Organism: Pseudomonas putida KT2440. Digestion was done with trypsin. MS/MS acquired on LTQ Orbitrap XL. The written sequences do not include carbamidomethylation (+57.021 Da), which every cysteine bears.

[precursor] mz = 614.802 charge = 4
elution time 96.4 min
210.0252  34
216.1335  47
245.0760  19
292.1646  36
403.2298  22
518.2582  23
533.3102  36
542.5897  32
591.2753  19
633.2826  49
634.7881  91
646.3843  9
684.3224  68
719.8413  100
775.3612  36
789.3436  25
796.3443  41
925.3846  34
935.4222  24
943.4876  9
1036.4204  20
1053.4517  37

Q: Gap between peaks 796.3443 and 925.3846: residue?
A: The distance between the peaks is 129.0403, which fits the residue mass of glutamate (E), 129.0426.

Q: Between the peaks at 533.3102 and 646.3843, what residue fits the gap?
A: With a residue mass of 113.0841, leucine or isoleucine (L/I) matches the gap of 113.0741.

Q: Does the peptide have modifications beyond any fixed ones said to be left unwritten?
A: No, none to report.

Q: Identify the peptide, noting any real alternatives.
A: YKQLIDEQAVSKQEYDDANAK
Conf.: 0.99

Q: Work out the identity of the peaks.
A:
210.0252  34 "n/a"
216.1335  47 "int. SK"
245.0760  19 "int. DE"
292.1646  36 "b(2)"
403.2298  22 "y(4)"
518.2582  23 "y(5)"
533.3102  36 "b(4)"
542.5897  32 "n/a"
591.2753  19 "y(10)(2+)"
633.2826  49 "y(6)"
634.7881  91 "y(11)(2+)"
646.3843  9 "b(5)"
684.3224  68 "y(12)(2+)"
719.8413  100 "y(13)(2+)"
775.3612  36 "y(14)-NH3(2+)"
789.3436  25 "n/a"
796.3443  41 "y(7)"
925.3846  34 "y(8)"
935.4222  24 "n/a"
943.4876  9 "n/a"
1036.4204  20 "y(9)-NH3"
1053.4517  37 "y(9)"

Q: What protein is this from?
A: Probable efflux pump periplasmic linker TtgA (ttgA, Q88N30), residues 119 to 139.

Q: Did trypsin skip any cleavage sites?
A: 2, C-terminal to K2 and K12.

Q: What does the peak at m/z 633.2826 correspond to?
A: The peak at m/z 633.2826 comes from y(6), that is, the last 6 residues (DDANAK), charge 1+.

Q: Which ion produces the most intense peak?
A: The signal at m/z 719.8413 corresponds to y(13)(2+), namely the last 13 residues (AVSKQEYDDANAK), charge 2+.